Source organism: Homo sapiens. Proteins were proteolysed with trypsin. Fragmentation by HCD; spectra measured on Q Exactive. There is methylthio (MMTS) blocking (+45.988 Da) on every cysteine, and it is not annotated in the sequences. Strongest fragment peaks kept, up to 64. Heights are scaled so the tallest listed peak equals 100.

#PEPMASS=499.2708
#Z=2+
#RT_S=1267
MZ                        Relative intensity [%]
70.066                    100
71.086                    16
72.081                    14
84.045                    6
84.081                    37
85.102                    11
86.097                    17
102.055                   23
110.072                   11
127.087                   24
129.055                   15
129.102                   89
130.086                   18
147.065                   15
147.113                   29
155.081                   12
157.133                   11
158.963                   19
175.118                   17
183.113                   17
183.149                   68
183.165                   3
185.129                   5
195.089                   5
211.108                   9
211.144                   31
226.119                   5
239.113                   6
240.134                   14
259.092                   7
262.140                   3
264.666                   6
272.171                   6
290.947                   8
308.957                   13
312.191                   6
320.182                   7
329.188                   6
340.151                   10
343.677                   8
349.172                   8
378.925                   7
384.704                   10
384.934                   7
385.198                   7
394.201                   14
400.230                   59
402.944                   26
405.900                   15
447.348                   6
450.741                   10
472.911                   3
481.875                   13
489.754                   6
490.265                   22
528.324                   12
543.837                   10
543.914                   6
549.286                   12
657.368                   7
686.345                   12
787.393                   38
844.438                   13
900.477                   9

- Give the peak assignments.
  147.113	y1 +K
262.140	y2 +D
349.172	y3 +S
549.286	y5 +SL
686.345	y6 +H
343.677	y6^2+
787.393	y7 +T
394.201	y7^2+
900.477	y8 +L
450.741	y8^2+
211.144	b2 +PL
312.191	b3 +T
129.102	y1-18
130.086	y1-17
385.198	y7-18^2+
183.149	a2
490.265	prec-18^2+
239.113	internal TH
70.066	immonium P
84.081	immonium K-17
86.097	immonium L/I
110.072	immonium H

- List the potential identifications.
  PLTHSLSDK
Certainty: secure

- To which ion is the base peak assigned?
  The peak at m/z 70.066 is immonium P: the immonium ion of proline.